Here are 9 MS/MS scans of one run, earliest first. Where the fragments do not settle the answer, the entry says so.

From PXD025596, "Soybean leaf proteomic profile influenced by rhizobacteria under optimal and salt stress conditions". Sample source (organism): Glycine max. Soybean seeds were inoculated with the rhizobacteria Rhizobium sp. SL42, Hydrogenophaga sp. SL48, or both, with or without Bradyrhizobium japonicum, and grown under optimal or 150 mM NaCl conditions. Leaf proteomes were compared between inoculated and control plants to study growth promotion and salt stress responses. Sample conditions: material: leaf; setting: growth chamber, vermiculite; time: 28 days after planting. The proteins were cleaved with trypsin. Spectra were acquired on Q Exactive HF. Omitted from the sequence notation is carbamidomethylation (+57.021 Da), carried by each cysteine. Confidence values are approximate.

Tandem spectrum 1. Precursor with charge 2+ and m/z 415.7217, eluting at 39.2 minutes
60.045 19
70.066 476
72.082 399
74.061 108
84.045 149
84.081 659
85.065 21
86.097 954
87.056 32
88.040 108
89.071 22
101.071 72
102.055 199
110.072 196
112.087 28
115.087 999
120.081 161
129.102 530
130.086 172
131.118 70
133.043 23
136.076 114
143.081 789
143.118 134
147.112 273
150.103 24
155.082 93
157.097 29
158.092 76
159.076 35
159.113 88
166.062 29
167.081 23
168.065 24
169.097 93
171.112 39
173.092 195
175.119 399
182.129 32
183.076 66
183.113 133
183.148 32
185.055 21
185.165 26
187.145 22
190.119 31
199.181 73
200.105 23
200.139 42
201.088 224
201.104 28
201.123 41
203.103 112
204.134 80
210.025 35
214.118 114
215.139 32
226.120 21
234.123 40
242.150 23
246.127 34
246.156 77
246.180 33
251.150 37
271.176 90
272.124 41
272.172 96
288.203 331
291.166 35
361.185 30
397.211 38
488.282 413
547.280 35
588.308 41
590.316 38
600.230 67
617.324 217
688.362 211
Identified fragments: {"y1 +R": 175.12, "y2 +L": 288.20, "y4 +AE": 488.28, "y5 +E": 617.32, "y6 +A": 688.36, "b2 +AA": 143.08, "b3 +A": 214.12, "y1-NH3": 158.09, "y2-NH3": 271.18, "a2": 115.09, "internal AE-CO": 173.09, "internal AE-H2O": 183.08, "internal AE": 201.09, "internal AAE": 272.12, "immonium E-H2O": 84.05, "immonium L/I": 86.10, "immonium E": 102.06, "immonium R-NH3": 112.09}
Sequence: AAAEAELR [almost certain, 98%]

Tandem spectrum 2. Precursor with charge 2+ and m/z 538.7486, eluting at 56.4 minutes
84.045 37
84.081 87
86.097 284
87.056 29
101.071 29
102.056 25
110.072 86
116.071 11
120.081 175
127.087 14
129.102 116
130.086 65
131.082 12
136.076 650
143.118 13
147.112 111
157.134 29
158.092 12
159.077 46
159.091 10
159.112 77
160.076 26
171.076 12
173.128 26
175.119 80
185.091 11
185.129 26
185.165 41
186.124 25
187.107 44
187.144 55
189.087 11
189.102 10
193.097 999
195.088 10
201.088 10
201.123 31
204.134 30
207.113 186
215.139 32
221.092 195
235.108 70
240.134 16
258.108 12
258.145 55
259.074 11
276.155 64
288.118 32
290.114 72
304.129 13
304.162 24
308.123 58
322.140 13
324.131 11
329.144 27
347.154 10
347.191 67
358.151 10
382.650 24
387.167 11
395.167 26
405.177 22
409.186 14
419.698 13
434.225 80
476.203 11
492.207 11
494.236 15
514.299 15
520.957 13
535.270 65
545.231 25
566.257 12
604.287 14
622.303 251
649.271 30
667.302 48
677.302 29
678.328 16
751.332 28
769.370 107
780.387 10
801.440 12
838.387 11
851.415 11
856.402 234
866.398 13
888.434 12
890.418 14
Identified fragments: {"y1 +K": 147.11, "y2 +E": 276.16, "y3 +A": 347.19, "y4 +S": 434.23, "y5 +T": 535.27, "y6 +S": 622.30, "y7 +F": 769.37, "y8 +S": 856.40, "b2 +GY": 221.09, "b3 +S": 308.12, "y1-H2O": 129.10, "y1-NH3": 130.09, "y2-H2O": 258.15, "y6-H2O": 604.29, "y8-H2O": 838.39, "y8-H2O++": 419.70, "b3-H2O": 290.11, "a2": 193.10, "internal SA-CO": 131.08, "internal SA": 159.08, "internal ST-H2O": 171.08, "internal ST": 189.09, "internal AE": 201.09, "internal SF-CO": 207.11, "internal SF": 235.11, "internal SAE": 288.12, "internal SFS-H2O": 304.13, "internal SFS": 322.14, "internal STSA": 347.15, "immonium E-H2O": 84.05, "immonium K-NH3": 84.08, "immonium E": 102.06, "immonium F": 120.08, "immonium Y": 136.08}
Sequence: GYSFSTSAEK [almost certain, 99%]

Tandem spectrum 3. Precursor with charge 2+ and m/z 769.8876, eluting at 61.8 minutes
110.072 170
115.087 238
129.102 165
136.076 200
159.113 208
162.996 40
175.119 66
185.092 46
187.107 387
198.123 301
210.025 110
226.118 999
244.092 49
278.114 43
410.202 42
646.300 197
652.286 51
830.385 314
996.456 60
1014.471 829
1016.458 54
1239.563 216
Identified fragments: {"y6": 646.30, "y8 +PS": 830.39, "y10 +PS": 1014.47, "y12 +PQ": 1239.56, "b2 +SV": 187.11, "y1-H2O": 129.10, "y10-H2O": 996.46, "a2": 159.11, "internal PS": 185.09, "internal PQ-CO": 198.12, "internal PQ": 226.12, "internal PQPS": 410.20}
Sequence: SVIPQPSPSPADESK [highly likely, 90%]

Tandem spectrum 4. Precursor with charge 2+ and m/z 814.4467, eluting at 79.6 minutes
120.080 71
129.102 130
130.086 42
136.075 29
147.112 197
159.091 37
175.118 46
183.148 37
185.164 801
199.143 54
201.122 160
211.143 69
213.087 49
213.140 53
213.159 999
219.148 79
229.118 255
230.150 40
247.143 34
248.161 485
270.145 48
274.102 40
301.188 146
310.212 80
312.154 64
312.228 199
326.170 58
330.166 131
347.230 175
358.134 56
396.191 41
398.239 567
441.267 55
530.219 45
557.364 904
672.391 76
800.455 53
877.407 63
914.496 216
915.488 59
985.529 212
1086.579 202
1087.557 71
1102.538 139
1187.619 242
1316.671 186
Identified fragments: {"y1 +K": 147.11, "y2 +T": 248.16, "y3 +V": 347.23, "y5 +PL": 557.36, "y6 +D": 672.39, "y7 +Q": 800.46, "y8 +N": 914.50, "y9 +A": 985.53, "y10 +T": 1086.58, "y11 +T": 1187.62, "y12 +E": 1316.67, "b2 +LV": 213.16, "b3 +V": 312.23, "b4 +E": 441.27, "y1-H2O": 129.10, "y1-NH3": 130.09, "y2-H2O": 230.15, "a2": 185.16, "internal PL-CO": 183.15, "internal VV": 199.14, "internal VT": 201.12, "internal PL": 211.14, "internal DP": 213.09, "internal VE": 229.12, "internal PLV": 310.21, "internal VET-H2O": 312.15, "internal DPL": 326.17, "internal VET": 330.17, "internal NQD": 358.13}
Sequence: LVVETTANQDPLVTK [almost certain, 99%]

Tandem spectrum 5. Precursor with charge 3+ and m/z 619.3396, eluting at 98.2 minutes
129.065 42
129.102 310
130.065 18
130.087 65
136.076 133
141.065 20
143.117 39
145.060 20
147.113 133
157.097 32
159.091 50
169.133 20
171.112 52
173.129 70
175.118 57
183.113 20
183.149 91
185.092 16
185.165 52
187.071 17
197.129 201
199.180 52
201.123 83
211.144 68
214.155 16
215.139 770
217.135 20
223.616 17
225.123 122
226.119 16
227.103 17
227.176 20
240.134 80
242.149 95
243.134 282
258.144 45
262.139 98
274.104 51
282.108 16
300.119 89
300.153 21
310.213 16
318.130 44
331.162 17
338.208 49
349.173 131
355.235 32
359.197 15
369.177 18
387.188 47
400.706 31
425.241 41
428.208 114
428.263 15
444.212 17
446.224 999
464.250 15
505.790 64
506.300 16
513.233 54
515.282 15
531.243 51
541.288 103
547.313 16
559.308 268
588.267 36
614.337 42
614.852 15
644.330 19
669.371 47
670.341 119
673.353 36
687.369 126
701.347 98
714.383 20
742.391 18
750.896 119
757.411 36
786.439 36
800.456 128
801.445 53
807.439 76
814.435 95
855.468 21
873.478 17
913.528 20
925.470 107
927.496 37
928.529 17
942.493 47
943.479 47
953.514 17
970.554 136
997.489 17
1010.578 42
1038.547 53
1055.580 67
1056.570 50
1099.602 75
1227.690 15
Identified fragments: {"y1 +K": 147.11, "y2 +D": 262.14, "y3 +S": 349.17, "y4 +P": 446.22, "y4++": 223.62, "y5 +L": 559.31, "y6 +Q": 687.37, "y7 +L": 800.46, "y8 +L": 913.53, "y9 +G": 970.55, "y10 +E": 1099.60, "y11 +K": 1227.69, "y14++ +SGE": 750.90, "y15++ +L": 807.44, "b2 +EL": 243.13, "b7": 757.41, "b9 +EG": 943.48, "b10 +L": 1056.57, "y1-H2O": 129.10, "y1-NH3": 130.09, "y3-H2O": 331.16, "y4-H2O": 428.21, "y6-NH3": 670.34, "y14-NH3++": 742.39, "b2-H2O": 225.12, "b3-H2O": 338.21, "b4-H2O": 425.24, "b9-H2O": 925.47, "b10-H2O": 1038.55, "a2": 215.14, "internal GL-CO": 143.12, "internal SG": 145.06, "internal PS-CO": 157.10, "internal GL": 171.11, "internal LS-CO": 173.13, "internal LS-H2O": 183.11, "internal LP-CO": 183.15, "internal PS": 185.09, "internal GE": 187.07, "internal LL-CO": 199.18, "internal LS": 201.12, "internal LP": 211.14, "internal LQ-CO": 214.16, "internal LL": 227.18, "internal EK-H2O": 240.13, "internal LQ": 242.15, "internal EK": 258.14, "internal SGE": 274.10, "internal PSD-H2O": 282.11, "internal PSD": 300.12, "internal EGL": 300.15, "internal LLQ": 355.24, "internal EKE-H2O": 369.18, "internal EKE": 387.19, "internal GEKE": 444.21}
Sequence: ELLSGEKEGLLQLPSDK [almost certain, 99%]

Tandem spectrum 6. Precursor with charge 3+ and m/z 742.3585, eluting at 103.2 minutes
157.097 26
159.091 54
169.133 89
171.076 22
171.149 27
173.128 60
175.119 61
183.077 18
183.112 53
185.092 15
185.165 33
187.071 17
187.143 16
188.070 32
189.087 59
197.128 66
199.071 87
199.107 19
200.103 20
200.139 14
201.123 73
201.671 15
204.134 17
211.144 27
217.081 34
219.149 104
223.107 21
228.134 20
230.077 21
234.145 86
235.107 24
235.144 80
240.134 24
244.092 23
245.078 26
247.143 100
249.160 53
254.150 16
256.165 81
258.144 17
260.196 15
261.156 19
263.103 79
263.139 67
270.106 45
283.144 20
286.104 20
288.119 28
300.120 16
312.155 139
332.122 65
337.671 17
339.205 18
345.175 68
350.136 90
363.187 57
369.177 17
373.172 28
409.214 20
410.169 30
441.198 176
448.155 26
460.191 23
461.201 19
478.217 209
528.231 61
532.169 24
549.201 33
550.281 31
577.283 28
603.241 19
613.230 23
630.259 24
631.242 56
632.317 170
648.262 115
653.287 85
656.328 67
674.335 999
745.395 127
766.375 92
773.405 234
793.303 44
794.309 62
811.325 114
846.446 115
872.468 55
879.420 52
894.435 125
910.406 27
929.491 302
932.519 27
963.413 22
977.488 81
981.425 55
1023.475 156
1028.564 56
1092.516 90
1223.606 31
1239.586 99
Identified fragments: {"y2 +SK": 234.15, "y3 +E": 363.19, "y4 +D": 478.22, "y5 +V": 577.28, "y6 +P": 674.34, "y6++": 337.67, "y7 +V": 773.41, "y8 +V": 872.47, "y9 +G": 929.49, "y10 +V": 1028.56, "b2 +TS": 189.09, "b5 +DNM": 549.20, "b6 +V": 648.26, "b7 +Y": 811.33, "b8 +V": 910.41, "b9 +A": 981.43, "y3-H2O": 345.18, "y6-H2O": 656.33, "b2-H2O": 171.08, "b3-H2O": 286.10, "b5-NH3": 532.17, "b6-H2O": 630.26, "b6-NH3": 631.24, "b7-NH3": 794.31, "b9-H2O": 963.41, "internal VG": 157.10, "internal VP-CO": 169.13, "internal VP": 197.13, "internal SE-H2O": 199.07, "internal SE": 217.08, "internal DN": 230.08, "internal VY-CO": 235.14, "internal VAS-H2O": 240.13, "internal DE": 245.08, "internal VGV": 256.17, "internal VAS": 258.14, "internal VY": 263.14, "internal ASE-H2O": 270.11, "internal ASE": 288.12, "internal PVD": 312.16, "internal SEVG": 373.17, "internal PVDE": 441.20, "internal PVDES": 528.23}
Sequence: TSDNMVYVASEVGVVPVDESK [almost certain, 99%]

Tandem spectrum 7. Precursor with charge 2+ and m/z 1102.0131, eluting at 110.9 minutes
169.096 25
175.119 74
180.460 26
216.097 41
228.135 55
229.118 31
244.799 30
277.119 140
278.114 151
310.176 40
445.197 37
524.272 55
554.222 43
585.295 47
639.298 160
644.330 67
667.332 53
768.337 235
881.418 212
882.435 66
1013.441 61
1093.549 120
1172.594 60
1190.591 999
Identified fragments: {"y2 +YK": 310.18, "y5 +DEI": 667.33, "y9": 1093.55, "y10 +P": 1190.59, "b3 +GGY": 278.11, "b5 +FE": 554.22, "b9": 1013.44, "y10-H2O": 1172.59, "y15-NH3++": 881.42, "internal TN": 216.10, "internal NI": 228.14, "internal FE": 277.12, "internal PPETV": 524.27, "internal PPETVD": 639.30}
Sequence: GGYFEMTNIPPETVDEIYK [highly likely, 90%]

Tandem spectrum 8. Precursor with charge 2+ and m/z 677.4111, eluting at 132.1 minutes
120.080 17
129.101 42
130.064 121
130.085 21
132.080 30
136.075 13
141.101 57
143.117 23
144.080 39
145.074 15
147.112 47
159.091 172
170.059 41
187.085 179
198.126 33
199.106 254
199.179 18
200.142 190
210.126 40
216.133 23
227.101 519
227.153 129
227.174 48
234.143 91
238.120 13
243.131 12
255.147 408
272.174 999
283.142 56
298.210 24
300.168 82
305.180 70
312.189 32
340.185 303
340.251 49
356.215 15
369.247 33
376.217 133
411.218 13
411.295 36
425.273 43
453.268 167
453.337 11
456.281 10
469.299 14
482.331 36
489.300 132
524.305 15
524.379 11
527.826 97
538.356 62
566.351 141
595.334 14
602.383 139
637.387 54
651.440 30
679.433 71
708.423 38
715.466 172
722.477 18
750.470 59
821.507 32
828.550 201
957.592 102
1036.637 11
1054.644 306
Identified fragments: {"y1 +K": 147.11, "y2 +S": 234.14, "y3 +A": 305.18, "y4 +A": 376.22, "y5 +L": 489.30, "y6 +L": 602.38, "y7 +L": 715.47, "y8 +I": 828.55, "y9 +E": 957.59, "y10 +P": 1054.64, "y10++": 527.83, "b2 +WI": 300.17, "y1-H2O": 129.10, "y1-NH3": 130.09, "y2-H2O": 216.13, "y10-H2O": 1036.64, "a2": 272.17, "internal PE-CO": 199.11, "internal IL-CO": 199.18, "internal PE": 227.10, "internal IL": 227.17, "internal EI": 243.13, "internal LLA": 298.21, "internal IPE": 340.19, "internal EIL": 356.22, "internal LLAA": 369.25, "internal LLLA": 411.30, "internal IPEI": 453.27, "internal ILLL": 453.34, "internal EILL": 469.30, "internal PEILL": 566.35, "internal PEILLL": 679.43, "immonium W": 159.09}
Sequence: WIPEILLLAASK [almost certain, 99%]

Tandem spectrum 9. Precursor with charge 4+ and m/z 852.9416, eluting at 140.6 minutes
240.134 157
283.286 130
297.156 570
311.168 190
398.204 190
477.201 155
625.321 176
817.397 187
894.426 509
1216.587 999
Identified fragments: {"y5": 625.32, "y8 +PGD": 894.43, "y11 +PPQ": 1216.59, "b3-H2O": 240.13, "internal PAQ": 297.16, "internal SPNV": 398.20}
Sequence: VASISLSPNVPAQIFMGVMLHPPQPGDISYDK [about even, 60%] / other [about even, 40%]